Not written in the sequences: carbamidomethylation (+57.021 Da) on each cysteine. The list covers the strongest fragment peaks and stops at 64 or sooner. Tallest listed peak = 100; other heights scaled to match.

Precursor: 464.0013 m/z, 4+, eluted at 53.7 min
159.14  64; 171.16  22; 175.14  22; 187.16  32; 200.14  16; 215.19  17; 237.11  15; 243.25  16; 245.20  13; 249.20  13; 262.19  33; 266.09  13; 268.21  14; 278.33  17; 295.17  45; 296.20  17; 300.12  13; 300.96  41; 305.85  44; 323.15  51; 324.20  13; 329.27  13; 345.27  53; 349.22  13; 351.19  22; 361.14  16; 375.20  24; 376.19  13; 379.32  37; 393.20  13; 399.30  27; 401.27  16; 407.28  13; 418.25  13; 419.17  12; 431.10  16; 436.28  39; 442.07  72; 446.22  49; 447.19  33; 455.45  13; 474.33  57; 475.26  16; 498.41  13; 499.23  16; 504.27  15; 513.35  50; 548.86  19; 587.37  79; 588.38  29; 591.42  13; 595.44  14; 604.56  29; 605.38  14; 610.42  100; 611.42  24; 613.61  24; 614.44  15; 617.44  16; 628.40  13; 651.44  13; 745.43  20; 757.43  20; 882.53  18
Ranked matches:
  AKELWETLHQLEIDK: 99%
Mods: none
Chemical formula: C84H133N21O26
Precursor error: +1.6 ppm
Matched intensity: 28%
Cleavages seen: 11 of 14
Protein: Troponin T, fast skeletal muscle (TNNT3, P45378)
Residues the ladder does not order: A1-K2, L4-W5, D14-K15
Explained peaks:
159.14  64 immonium W; 171.16  22 none; 175.14  22 none; 187.16  32 none; 200.14  16 b2; 215.19  17 none; 237.11  15 none; 243.25  16 none; 245.20  13 none; 249.20  13 none; 262.19  33 y2; 266.09  13 none; 268.21  14 none; 278.33  17 none; 295.17  45 y7+++; 296.20  17 none; 300.12  13 none; 300.96  41 none; 305.85  44 none; 323.15  51 none; 324.20  13 none; 329.27  13 b3; 345.27  53 none; 349.22  13 none; 351.19  22 none; 361.14  16 none; 375.20  24 y3; 376.19  13 none; 379.32  37 b6++; 393.20  13 none; 399.30  27 none; 401.27  16 none; 407.28  13 none; 418.25  13 none; 419.17  12 none; 431.10  16 none; 436.28  39 none; 442.07  72 y7++ or b4; 446.22  49 none; 447.19  33 none; 455.45  13 none; 474.33  57 none; 475.26  16 none; 498.41  13 y8++; 499.23  16 none; 504.27  15 y4; 513.35  50 none; 548.86  19 y9++; 587.37  79 none; 588.38  29 none; 591.42  13 none; 595.44  14 none; 604.56  29 none; 605.38  14 none; 610.42  100 none; 611.42  24 none; 613.61  24 y10++; 614.44  15 none; 617.44  16 y5; 628.40  13 b5; 651.44  13 none; 745.43  20 y6; 757.43  20 b6; 882.53  18 y7

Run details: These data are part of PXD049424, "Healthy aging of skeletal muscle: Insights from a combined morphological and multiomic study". The sample material stems from Homo sapiens. Experimental condition: material: skeletal muscle biopsy; clinical group: healthy (no neuromuscular disorder); extract: whole tissue protein lysate, tryptic digest. Proteins were digested with trypsin. Instrument: Orbitrap Fusion Lumos, HCD. Fragment m/z values are accurate only to about 0.5.